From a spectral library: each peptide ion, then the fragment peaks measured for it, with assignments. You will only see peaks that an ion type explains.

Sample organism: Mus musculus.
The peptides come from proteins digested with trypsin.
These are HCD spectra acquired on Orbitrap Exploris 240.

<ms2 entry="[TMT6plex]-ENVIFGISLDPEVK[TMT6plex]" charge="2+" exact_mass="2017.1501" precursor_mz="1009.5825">
<masses>120.0806 227.1021 230.1697 331.2173 359.2123 376.2754 445.2603 473.2552 475.3433 544.3288 572.3233 657.4131 685.4071 701.4383 804.4799 816.4632 832.4750 889.4970 974.5890 1001.0743 1002.5804 1016.5820 1071.6017 1089.6134 1186.6908 1317.7234 1333.7539</masses>
<heights>514 343 2824 550 1095 2695 346 2391 1456 2578 3982 377 3239 9999 316 480 1332 1621 295 230 1092 663 221 487 465 1822 555</heights>
<label>"imm(F)" "PE internal" "whole tag" "a1" "b1" "y1" "a2" "b2" "y2" "a3" "b3" "a4" "b4" "y4" "a5" "y5" "b5" "b6" "a7" "precursor-NH3²⁺" "b7" "y7" "b8-H2O" "b8" "y9" "b10" "y10"</label>
</ms2>
Certainty: almost certain, 99%

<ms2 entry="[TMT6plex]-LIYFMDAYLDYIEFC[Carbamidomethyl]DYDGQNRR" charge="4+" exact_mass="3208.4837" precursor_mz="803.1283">
<masses>120.0806 136.0755 230.1695 343.2541 392.1799 454.7193 456.3382 619.4009 630.3418 730.3044 766.4697 868.3755 925.8911 1012.5373 1083.5702</masses>
<heights>6775 9999 4445 1663 1437 1376 2565 4989 2190 1380 4643 2473 2038 3752 2165</heights>
<label>"imm(F)" "imm(Y)" "whole tag" "b1" "YLD internal" "y7²⁺" "b2" "b3" "y5" "y11²⁺" "b4" "y13²⁺" "y14²⁺" "b6" "b7"</label>
</ms2>
Certainty: almost certain, 99%

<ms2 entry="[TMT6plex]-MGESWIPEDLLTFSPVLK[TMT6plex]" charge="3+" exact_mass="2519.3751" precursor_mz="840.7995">
<masses>120.0807 159.0913 169.1341 197.1284 215.1387 230.1697 342.1293 343.2437 376.2761 455.2129 489.3590 547.2729 588.4286 634.3069 685.4819 772.5121 792.3907 820.3859 905.4754 919.5781 933.4685 1020.6279 1274.5947</masses>
<heights>6198 1189 1014 957 868 5350 7320 900 4206 1656 4456 856 1604 2527 7768 3597 1876 6382 1735 1448 9999 1506 2083</heights>
<label>"imm(F)" "imm(W)" "PV-CO internal" "PV internal" "LT internal" "whole tag" "PED internal" "y4²⁺" "y1" "IPED internal" "y2" "b3" "y3" "b4" "y4" "y5" "a5" "b5" "a6" "y6" "b6" "y7" "b9"</label>
</ms2>
Certainty: almost certain, 99%

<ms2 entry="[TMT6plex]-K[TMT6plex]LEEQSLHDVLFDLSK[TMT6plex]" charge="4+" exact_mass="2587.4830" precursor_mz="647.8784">
<masses>110.0711 120.0806 230.1697 253.0929 376.2752 463.3073 475.2811 513.6232 546.6459 576.3908 587.3466 634.8835 643.8885 691.4180 769.9289 770.4352 838.4858 951.5724</masses>
<heights>8833 3602 6736 780 4978 2488 1037 9999 1106 1755 3068 728 3590 1921 1336 1386 2375 854</heights>
<label>"imm(H)" "imm(F)" "whole tag" "HD internal" "y1" "y2" "b8³⁺" "b9³⁺" "b10³⁺" "y3" "b6²⁺" "b7-H2O²⁺" "b7²⁺" "y4" "b9²⁺" "b9²⁺ M+1" "y5" "y6"</label>
</ms2>
Certainty: almost certain, 99%